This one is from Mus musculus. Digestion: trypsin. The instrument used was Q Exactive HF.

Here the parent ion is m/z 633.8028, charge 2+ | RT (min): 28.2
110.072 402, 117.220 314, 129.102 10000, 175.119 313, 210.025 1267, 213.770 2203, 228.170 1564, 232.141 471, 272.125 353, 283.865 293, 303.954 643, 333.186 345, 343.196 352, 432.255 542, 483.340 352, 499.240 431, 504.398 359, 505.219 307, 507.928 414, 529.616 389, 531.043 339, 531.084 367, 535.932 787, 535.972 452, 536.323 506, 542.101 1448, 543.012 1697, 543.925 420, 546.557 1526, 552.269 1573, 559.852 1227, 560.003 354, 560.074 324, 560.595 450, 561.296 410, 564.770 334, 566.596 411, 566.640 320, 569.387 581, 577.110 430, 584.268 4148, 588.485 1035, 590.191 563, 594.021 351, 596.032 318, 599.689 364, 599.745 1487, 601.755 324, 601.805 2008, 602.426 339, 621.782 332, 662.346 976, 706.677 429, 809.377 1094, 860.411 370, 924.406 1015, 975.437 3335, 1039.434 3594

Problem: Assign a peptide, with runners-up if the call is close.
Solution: VKDDM[Oxidation]TEVTGR, probability 0.99

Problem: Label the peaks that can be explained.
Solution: 175.119 = y1 | 228.170 = b2 | 232.141 = y2 | 333.186 = y3 | 343.196 = b3 | 432.255 = y4 | 552.269 = y10-CH4SO^2+ | 561.296 = y5 | 584.268 = y10^2+ | 601.805 = parent-CH4SO^2+ | 662.346 = y6 | 809.377 = y7 | 860.411 = y8-CH4SO | 924.406 = y8 | 975.437 = y9-CH4SO | 1039.434 = y9